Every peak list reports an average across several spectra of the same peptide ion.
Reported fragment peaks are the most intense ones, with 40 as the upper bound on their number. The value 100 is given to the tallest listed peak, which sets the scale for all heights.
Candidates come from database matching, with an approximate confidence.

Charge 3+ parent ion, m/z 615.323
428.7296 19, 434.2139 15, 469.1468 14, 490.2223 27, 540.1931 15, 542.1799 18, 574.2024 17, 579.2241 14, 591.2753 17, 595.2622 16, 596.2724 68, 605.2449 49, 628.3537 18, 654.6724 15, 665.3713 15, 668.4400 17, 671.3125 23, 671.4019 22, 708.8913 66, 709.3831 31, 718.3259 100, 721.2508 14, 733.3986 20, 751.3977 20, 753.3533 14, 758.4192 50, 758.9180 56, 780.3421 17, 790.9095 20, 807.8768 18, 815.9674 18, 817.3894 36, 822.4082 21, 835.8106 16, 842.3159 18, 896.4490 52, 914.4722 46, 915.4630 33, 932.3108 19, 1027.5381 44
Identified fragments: 490.2223 y_4; 605.2449 y_5; 718.3259 y_6; 817.3894 y_7; 751.3977 b_7; 914.4722 b_8; 1027.5381 b_9; 733.3986 b_7-H2O; 896.4490 b_8-H2O; 915.4630 b_8 isotope
ID: VSLHQVSYLVLDEADR (strong)
Theoretical neutral mass: 1842.9476 Da
Residues the ladder does not order: V1-S7, E13-R16

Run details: The origin of the sample is Zea mays. The technique used to fragment the peptides was CID.